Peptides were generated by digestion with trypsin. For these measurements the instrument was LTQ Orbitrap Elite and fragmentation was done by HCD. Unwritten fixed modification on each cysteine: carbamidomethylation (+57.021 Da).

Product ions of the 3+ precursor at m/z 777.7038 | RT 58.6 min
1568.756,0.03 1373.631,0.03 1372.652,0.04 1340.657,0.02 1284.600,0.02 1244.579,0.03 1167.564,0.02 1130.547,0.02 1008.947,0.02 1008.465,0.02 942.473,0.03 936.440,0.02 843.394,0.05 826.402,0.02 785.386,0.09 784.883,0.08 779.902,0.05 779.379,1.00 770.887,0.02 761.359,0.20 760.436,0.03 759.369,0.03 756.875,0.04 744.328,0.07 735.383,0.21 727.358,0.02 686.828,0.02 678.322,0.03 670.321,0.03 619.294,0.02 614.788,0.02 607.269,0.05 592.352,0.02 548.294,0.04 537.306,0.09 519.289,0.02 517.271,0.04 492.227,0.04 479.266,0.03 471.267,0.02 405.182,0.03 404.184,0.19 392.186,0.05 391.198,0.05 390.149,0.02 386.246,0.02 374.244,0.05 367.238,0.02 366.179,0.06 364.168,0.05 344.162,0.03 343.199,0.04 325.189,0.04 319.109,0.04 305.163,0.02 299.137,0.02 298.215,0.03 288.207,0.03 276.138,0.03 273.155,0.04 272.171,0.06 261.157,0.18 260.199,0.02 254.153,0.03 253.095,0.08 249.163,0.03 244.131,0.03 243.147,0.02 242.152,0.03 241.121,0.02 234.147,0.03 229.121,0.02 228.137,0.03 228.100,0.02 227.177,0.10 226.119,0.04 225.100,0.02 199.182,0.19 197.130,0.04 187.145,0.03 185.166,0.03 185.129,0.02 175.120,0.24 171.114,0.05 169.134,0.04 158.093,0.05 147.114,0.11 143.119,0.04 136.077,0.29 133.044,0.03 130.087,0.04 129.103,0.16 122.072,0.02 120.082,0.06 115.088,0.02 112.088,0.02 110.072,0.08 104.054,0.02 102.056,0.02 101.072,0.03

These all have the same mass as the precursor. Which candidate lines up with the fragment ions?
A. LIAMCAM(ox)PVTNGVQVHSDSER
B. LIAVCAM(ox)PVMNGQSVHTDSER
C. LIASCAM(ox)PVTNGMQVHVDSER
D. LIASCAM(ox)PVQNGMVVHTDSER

Candidate D, LIASCAM(ox)PVQNGMVVHTDSER. Ion types: b and y; matched: 4 for A, 7 for B, 8 for C and 14 for D.

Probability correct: 99%
Marked peaks:
175.120  y1
391.198  y3
607.269  y5
744.328  y6
843.394  y7
942.473  y8
1130.547  y10
1244.579  y11
1372.652  y12
686.828  y12 2+
1568.756  y14
784.883  y14 2+
227.177  b2
298.215  b3
158.093  y1-NH3
678.322  y12-NH3 2+
727.358  y13-H2O 2+
1008.465  y18-H2O 2+
1008.947  y18-NH3 2+
367.238  b4-H2O
199.182  a2
319.109  ASC internal
325.189  PVQ internal
390.149  ASCA internal
101.072  Imm-Q
102.056  Imm-E
104.054  Imm-M
110.072  Imm-H
112.088  Imm-R-NH3
133.044  Imm-C(cam)
785.386  y14 2+ isotope